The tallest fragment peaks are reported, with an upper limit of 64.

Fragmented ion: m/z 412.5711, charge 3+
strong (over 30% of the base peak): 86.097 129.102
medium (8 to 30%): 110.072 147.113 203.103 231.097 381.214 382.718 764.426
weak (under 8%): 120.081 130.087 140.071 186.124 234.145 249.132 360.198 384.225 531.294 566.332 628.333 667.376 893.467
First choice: IKTEPTGKFSK - very high
Mods: none
Molecular formula: C56H94N14O17
Monoisotopic mass: 1234.6921 Da
Precursor mass error: -0.5 ppm
Intensity explained: 87%
Protein match: Uncharacterized protein (DPMN_121836, A0A9D4GNJ1)
Location: 105-115
Species: Dreissena polymorpha
Precursor neutral mass: 1234.691 Da
Order taken from the database: I1-T3, G7-K8
Explained peaks:
imm. L/I	86.097
imm. F	120.081
y1-18	129.102
y1-17	130.087
y1	147.113
GK internal	186.124
TE-28 internal	203.103
TE internal	231.097
y2	234.145
y3	381.214
y7(2+)	382.718
PTGK internal	384.225
PTGKF internal	531.294
y5	566.332
y6	667.376
y7	764.426
y8	893.467

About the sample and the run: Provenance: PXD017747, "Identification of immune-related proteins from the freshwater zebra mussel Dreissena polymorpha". The specimen is from Dreissena polymorpha. Protein cleavage by trypsin. Measurements were performed with Q Exactive HF as the instrument.